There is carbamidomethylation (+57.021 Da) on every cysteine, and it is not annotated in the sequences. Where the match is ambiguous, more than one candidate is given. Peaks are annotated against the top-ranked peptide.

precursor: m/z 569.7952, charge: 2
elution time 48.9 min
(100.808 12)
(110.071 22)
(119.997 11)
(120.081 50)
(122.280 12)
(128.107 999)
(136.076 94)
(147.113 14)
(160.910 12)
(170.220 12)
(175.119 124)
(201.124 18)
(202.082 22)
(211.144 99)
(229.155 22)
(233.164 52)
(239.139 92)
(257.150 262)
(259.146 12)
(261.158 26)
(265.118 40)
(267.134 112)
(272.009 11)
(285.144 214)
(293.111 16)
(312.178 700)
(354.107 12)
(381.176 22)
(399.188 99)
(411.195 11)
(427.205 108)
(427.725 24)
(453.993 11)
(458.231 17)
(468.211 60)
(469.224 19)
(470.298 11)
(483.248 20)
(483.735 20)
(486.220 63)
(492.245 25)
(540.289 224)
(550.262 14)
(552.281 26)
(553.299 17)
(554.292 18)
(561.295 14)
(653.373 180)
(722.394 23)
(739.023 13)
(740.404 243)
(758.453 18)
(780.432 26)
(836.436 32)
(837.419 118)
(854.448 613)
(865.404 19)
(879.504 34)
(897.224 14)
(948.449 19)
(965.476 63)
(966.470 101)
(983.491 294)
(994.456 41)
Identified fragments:
ion	m/z
a1	128.107
y2	312.178
y7	854.448
y8	983.491
a2	257.150
y6	740.404
y4	540.289
b2	285.144
y5	653.373
y1	175.119
y7-NH3	837.419
b2-H2O	267.134
y3	427.205
y8-NH3	966.470
b3	399.188
b4	486.220
y8-H2O	965.476
b4-H2O	468.211
y7-H2O	836.436
y8^2+	492.245
y7^2+	427.725
y6-H2O	722.394
int. NS	202.082
imm H	110.071
b3-H2O	381.176
y8-H2O^2+	483.248
y8-NH3^2+	483.735
int. SL	201.124
Best hit: (ac)-LENSLLDHR
Conf.: 99%
Formula: C48H79N15O17
Monoisotopic mass: 1137.5778 Da
Precursor error: -1.7 ppm
Matched intensity: 84%
Bond coverage: 8 of 8
Protein: Carbonic anhydrase 6 (CA6, P23280)
Position in protein: 247-255
Residues the ladder does not order: none

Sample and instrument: In terms of species, the sample is from Homo sapiens. Proteins were digested with trypsin. Fragmentation technique: HCD.